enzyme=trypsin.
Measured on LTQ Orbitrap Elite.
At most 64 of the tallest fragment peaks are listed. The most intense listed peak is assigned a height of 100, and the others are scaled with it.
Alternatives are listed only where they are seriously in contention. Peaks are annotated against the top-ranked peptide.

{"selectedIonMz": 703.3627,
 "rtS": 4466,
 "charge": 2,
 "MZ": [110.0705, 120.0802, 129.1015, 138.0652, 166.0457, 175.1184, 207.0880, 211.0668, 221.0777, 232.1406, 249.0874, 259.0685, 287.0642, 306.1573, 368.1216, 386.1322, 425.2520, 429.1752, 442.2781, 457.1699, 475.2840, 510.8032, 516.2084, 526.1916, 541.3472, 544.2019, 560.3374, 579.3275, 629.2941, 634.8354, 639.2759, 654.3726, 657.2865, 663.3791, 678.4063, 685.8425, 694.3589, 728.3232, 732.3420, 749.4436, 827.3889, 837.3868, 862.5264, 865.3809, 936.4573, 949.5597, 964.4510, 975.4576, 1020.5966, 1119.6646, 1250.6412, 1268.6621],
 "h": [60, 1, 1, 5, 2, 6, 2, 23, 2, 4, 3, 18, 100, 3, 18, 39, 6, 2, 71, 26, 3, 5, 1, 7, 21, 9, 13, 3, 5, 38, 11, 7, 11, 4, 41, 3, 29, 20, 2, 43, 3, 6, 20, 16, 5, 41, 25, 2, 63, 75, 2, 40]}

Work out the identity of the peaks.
{"y1": 175.1184, "y2": 232.1406, "y4": 442.2781, "y5": 541.3472, "y6": 678.4063, "y7": 749.4436, "y8": 862.5264, "y9": 949.5597, "y9(2+)": 475.2840, "y10": 1020.5966, "y10(2+)": 510.8032, "y11": 1119.6646, "y11(2+)": 560.3374, "y12": 1268.6621, "y12(2+)": 634.8354, "b2": 287.0642, "b3": 386.1322, "b4": 457.1699, "b5": 544.2019, "b6": 657.2865, "b7": 728.3232, "b8": 865.3809, "b9": 964.4510, "y4-NH3": 425.2520, "y12-H2O": 1250.6412, "b3-H2O": 368.1216, "b5-H2O": 526.1916, "b6-H2O": 639.2759, "a2": 259.0685, "a4": 429.1752, "a5": 516.2084, "a6": 629.2941, "a8": 837.3868, "a9": 936.4573, "precursor-H2O(2+)": 694.3589, "immonium H": 110.0705}

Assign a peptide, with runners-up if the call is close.
HC[Methylthio]VASLAHVPLGR
Chance of being right: 0.99

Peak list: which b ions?
b2, b3, b4, b5, b6, b7, b8 and b9.

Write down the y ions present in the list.
y1, y2, y4, y5, y6, y7, y8, y9, y10, y11 and y12.